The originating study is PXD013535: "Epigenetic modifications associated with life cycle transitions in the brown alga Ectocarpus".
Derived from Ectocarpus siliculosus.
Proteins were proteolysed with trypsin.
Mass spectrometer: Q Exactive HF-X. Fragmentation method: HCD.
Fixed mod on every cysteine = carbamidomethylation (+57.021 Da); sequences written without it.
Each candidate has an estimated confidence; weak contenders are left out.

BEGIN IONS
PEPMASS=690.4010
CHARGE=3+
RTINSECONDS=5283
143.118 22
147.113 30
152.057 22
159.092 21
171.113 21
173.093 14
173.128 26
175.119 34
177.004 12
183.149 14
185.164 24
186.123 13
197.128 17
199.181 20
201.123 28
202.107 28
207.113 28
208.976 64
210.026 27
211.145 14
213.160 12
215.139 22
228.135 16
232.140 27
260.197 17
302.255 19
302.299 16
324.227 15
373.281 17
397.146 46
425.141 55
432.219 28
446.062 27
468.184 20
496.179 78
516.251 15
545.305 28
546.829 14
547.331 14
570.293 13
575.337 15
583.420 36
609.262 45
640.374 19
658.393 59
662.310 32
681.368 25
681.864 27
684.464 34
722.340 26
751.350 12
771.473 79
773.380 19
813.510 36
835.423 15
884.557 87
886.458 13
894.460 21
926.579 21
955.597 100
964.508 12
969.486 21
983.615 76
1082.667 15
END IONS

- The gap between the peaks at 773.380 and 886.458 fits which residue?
  The gap is 113.078, which matches leucine or isoleucine (L/I), residue mass 113.084.

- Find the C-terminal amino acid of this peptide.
  K (lysine).

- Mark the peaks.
  147.113,y(1)
173.093,b(2)
260.197,y(2)
373.281,y(3)
583.420,y(5)
684.464,y(6)
773.380,b(9)
813.510,y(7)
886.458,b(10)
983.615,y(9)

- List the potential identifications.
  ATGSNAITGITVGLETPILIK 0.99

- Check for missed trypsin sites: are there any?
  Zero missed sites.

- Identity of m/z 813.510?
  The signal at m/z 813.510 corresponds to y(7), namely the last 7 residues (ETPILIK), charge 1+.